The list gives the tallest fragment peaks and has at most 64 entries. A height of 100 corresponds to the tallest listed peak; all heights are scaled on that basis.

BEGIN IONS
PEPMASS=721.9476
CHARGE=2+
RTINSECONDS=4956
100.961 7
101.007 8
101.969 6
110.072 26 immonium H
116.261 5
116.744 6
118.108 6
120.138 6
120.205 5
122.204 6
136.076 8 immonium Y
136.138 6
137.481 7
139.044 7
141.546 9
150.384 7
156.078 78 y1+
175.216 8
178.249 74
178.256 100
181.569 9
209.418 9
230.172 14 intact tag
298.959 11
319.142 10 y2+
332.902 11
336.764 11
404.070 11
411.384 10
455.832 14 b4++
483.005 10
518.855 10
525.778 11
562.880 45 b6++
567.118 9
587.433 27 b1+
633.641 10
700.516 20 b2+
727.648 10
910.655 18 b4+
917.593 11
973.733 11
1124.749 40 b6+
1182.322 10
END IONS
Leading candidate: (+229.16)-K(+229.16)LPLVDYH, probability 0.95
Calculated mass: 1441.8699 Da
Error: +7.5 ppm
Cleavages seen: 5 of 7
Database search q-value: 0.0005
Taxon: Desulfitobacterium hafniense
Neutral mass: 1441.881 Da
Cleavage: one end was not made by the enzyme
Residues the ladder does not order: P3-L4, V5-D6

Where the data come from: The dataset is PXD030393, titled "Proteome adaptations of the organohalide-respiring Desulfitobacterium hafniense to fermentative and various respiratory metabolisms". The sample analysed here came from Desulfitobacterium hafniense DCB-2. Sample details: strain: DCB-2; material: cells; extract: OFF-Gel peptide fraction; fraction: 10. Proteins were digested with trypsin. Fragmentation: HCD; instrument: Orbitrap Fusion Lumos.